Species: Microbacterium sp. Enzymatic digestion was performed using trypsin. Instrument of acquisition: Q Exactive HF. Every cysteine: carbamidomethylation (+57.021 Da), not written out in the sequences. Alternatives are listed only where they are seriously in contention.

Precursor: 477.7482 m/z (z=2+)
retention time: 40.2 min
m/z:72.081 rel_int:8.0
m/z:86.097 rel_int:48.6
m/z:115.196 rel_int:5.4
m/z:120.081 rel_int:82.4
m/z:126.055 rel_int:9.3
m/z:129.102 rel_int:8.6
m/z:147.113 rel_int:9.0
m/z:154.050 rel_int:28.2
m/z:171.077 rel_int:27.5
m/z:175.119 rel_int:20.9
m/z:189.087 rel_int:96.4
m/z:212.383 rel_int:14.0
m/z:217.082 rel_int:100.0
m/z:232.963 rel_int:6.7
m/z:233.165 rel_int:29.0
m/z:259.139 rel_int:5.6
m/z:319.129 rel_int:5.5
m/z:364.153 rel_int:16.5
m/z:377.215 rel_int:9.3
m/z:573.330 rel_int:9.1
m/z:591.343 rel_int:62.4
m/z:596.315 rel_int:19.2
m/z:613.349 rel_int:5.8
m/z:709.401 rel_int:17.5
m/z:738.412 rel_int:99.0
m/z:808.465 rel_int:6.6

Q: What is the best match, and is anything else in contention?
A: SEFLTTTR
Reliability: very high
Alternative assignments: none close

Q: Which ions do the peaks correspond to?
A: 175.119: y1 +R | 377.215: y3 +TT | 591.343: y5 +LT | 738.412: y6 +F | 217.082: b2 +SE | 364.153: b3 +F | 259.139: y2-NH3 | 573.330: y5-H2O | 189.087: a2 | 86.097: imm. L/I | 120.081: imm. F